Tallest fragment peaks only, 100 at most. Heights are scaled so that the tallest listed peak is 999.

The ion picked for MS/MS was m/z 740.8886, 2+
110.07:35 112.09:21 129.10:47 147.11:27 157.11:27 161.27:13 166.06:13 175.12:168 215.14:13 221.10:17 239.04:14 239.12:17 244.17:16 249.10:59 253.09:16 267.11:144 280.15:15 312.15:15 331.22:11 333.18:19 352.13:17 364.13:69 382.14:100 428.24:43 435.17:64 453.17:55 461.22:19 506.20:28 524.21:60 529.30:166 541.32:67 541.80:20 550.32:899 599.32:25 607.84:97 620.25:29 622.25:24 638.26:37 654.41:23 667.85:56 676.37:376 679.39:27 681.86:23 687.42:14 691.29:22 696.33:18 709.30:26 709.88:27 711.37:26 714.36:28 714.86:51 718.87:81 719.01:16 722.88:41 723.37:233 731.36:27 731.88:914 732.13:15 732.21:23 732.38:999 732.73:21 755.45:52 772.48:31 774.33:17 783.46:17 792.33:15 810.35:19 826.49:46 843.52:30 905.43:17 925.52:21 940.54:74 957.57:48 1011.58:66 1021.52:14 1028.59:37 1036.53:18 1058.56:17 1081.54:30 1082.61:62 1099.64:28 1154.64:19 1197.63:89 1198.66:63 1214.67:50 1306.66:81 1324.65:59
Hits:
1. EHDAANATLLNRR | confident, 99%
PTMs: none
Chemical formula: C60H101N23O21
Share of listed intensity explained: 79%
Bond coverage: 11 of 12
Source protein: Glycosyl transferase, group 2 family protein (DVU_2354, Q729J6)
Position in protein: 231-243
Neutral mass: 1479.763 Da
Ion assignments:
732.38  parent-NH3^2+
731.88  parent-H2O^2+
550.32  y10^2+
676.37  y12^2+
175.12  y1
267.11  b2
382.14  b3
607.84  y11^2+
1197.63  y11-NH3
1306.66  b12
940.54  y8-NH3
364.13  b3-H2O
541.32  y4-NH3
1011.58  y9-NH3
435.17  b4-H2O
1082.61  y10-NH3
524.21  b5
249.10  b2-H2O
667.85  y12-NH3^2+
453.17  b4
755.45  y6-NH3
1214.67  y11
957.57  y8
826.49  y7-NH3
428.24  y3-NH3
638.26  b6
1028.59  y9
110.07  imm. H
772.48  y6
843.52  y7
620.25  b6-H2O
1099.64  y10
506.20  b5-H2O
157.11  y1-H2O
709.30  b7
599.32  y11-NH3^2+
654.41  y5-NH3
691.29  b7-H2O
112.09  imm. R-NH3
810.35  b8
1036.53  b10
905.43  b9-H2O
239.12  a2
253.09  internal-HD
792.33  b8-H2O
215.14  internal-TL
331.22  y2

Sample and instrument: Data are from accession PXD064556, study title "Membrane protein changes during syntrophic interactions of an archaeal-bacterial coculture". Species in the dataset: Nitratidesulfovibrio vulgaris str. Hildenborough and Methanococcus maripaludis S2. Recorded for this sample: material: whole cells; medium: CCMA medium, anaerobic, 37 °C; time: stationary phase. Peptides were produced with trypsin as the protease. The instrument was Orbitrap Exploris 480, and the fragmentation method was HCD.